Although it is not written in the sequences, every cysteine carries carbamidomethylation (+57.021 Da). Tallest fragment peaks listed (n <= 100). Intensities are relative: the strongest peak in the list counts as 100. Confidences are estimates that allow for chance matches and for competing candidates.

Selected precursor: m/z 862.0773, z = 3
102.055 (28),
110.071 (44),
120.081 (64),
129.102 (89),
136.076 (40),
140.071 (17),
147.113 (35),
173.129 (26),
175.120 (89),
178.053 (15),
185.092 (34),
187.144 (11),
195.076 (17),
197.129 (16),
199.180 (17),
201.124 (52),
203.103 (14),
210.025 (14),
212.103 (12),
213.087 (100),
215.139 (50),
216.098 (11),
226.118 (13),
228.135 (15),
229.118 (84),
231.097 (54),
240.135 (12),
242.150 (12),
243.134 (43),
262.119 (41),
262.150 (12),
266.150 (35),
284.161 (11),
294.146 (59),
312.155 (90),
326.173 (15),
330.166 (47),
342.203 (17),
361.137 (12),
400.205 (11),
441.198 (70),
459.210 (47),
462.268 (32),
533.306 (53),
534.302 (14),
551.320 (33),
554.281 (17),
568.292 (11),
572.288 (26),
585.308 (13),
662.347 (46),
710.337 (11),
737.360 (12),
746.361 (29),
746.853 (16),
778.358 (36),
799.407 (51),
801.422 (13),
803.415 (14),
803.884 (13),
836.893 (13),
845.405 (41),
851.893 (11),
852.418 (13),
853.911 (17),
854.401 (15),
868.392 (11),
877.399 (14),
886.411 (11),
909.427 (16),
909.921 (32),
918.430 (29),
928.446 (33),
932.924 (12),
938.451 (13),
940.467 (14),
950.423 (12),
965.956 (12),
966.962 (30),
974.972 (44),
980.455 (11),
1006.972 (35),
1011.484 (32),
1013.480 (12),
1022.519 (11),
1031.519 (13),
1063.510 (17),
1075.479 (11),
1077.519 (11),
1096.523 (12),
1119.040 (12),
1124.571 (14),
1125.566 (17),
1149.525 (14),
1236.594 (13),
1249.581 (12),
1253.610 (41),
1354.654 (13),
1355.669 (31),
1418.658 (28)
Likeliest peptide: ETVEILETNHTELM(ox)EHEASLSR
Match confidence: near certain, 99%
Elemental formula: C107H174N30O42S
Calculated mass: 2583.2123 Da
Backbone bonds with an ion: 15 of 21
From protein: Centrosome-associated protein CEP250 (CEP250, Q9BV73)
Organism: Homo sapiens
Order taken from the database: E1-T2, E7-N9, T11-L13, S19-L20
Labelled peaks:
- y(1), 175.120
- y(2), 262.150
- y(4), 462.268
- y(5), 533.306
- y(6), 662.347
- y(7), 799.407
- y(7)++, 400.205
- y(8), 928.446
- y(9), 1075.479
- y(12), 1418.658
- y(13)++, 778.358
- y(16)++, 950.423
- y(17)++, 1006.972
- y(18)++, 1063.510
- b(2), 231.097
- b(3), 330.166
- b(4), 459.210
- b(5), 572.288
- y(10)-CH4SO, 1124.571
- y(11)-CH4SO, 1253.610
- y(12)-CH4SO, 1354.654
- y(15)-NH3++, 877.399
- y(16)-CH4SO++, 918.430
- y(17)-CH4SO++, 974.972
- y(18)-CH4SO++, 1031.519
- y(19)-H2O++, 1119.040
- b(2)-H2O, 213.087
- b(3)-H2O, 312.155
- b(4)-H2O, 441.198
- b(5)-H2O, 554.281
- b(9)-H2O, 1011.484
- b(10)-NH3, 1149.525
- b(13)-H2O++, 746.361
- b(13)-NH3++, 746.853
- a(1), 102.055
- a(2), 203.103
- TV-CO internal, 173.129
- TV internal, 201.124
- EI-CO internal, 215.139
- TN internal, 216.098
- VE internal, 229.118
- EI internal, 243.134
- VEI internal, 342.203
- imm. H, 110.071
- y(10)-CH4SO 13C, 1125.566

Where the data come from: Organism of origin: Homo sapiens. Centrosomes purified from human material in two independent preparations; proteins analysed by nanoLC-MS/MS on a Q Exactive. Sample details: material: purified centrosomes; extract: centrosome fraction; method: nanoLC-MS/MS, Q Exactive. The digesting enzyme was trypsin. Peptide fragmentation: HCD.